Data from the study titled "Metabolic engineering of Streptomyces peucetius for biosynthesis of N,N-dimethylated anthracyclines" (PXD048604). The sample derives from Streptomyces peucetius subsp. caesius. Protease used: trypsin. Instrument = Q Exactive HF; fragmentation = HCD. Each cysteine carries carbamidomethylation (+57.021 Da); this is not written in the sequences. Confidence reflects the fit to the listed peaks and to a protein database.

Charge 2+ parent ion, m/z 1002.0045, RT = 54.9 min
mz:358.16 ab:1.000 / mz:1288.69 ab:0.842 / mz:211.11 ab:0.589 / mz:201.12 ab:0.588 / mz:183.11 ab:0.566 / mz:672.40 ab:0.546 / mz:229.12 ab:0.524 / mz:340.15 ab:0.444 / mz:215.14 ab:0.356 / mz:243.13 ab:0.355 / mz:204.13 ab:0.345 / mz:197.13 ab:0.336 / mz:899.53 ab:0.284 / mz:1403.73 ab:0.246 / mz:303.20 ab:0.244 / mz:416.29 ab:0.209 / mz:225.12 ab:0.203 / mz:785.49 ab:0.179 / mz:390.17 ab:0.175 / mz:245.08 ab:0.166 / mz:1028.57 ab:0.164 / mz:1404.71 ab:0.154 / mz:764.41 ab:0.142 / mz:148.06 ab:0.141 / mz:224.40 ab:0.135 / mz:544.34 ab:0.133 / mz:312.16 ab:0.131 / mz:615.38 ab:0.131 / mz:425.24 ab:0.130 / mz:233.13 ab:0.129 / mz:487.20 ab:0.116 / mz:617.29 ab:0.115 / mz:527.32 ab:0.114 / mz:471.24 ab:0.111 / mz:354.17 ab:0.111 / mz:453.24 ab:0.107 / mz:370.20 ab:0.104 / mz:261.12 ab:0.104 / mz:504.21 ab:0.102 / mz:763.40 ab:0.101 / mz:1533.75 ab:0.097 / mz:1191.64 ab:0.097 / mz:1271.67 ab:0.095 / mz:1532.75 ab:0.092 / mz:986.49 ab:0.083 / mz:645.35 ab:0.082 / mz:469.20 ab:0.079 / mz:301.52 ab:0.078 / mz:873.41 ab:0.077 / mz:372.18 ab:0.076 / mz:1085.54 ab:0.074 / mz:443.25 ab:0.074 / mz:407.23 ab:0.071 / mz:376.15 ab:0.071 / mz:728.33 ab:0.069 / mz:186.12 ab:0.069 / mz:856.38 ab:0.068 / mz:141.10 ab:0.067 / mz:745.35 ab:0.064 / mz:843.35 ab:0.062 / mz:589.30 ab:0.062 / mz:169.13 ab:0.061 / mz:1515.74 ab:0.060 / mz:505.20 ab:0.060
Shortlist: no confident match
Neutral mass: 2001.994 Da